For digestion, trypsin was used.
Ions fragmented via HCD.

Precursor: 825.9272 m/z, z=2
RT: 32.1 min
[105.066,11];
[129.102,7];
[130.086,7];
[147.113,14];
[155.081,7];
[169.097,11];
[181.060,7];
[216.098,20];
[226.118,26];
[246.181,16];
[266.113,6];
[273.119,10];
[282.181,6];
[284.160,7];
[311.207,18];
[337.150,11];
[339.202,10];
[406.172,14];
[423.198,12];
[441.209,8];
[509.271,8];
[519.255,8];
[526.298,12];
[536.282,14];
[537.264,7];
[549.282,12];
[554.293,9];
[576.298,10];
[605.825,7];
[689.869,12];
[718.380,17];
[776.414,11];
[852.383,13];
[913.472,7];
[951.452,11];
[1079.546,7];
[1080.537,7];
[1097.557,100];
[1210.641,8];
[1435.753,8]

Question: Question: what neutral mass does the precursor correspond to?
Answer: The neutral mass is 1649.840 Da, from (m/z − 1.00728) × 2.

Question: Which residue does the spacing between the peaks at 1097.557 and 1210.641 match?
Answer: The observed gap, 113.084, agrees with the residue mass of leucine or isoleucine (L/I), 113.084.

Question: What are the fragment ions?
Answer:
  147.113 y1 +K
  246.181 y2 +V
  576.298 y5 +SNE
  776.414 y7 +SL
  913.472 y8 +H
  1097.557 y10 +PS
  549.282 y10^2
  1210.641 y11 +L
  605.825 y11^2
  689.869 y13^2 +PA
  1435.753 y14 +G
  718.380 y14^2
  216.098 b2 +SQ
  273.119 b3 +G
  441.209 b5 +PA
  554.293 b6 +L
  129.102 y1-H2O
  130.086 y1-NH3
  1079.546 y10-H2O
  1080.537 y10-NH3
  423.198 b5-H2O
  536.282 b6-H2O
  537.264 b6-NH3
  526.298 a6
  155.081 internal-GP
  169.097 internal-PA
  226.118 internal-GPA
  282.181 internal-PAL
  339.202 internal-GPAL

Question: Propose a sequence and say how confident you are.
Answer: SQGPALPSHSLSNEVK, confident, 99%

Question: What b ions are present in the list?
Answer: b2, b3, b5 and b6.

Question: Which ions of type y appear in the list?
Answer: y1, y2, y5, y7, y8, y10, y11, y13 and y14.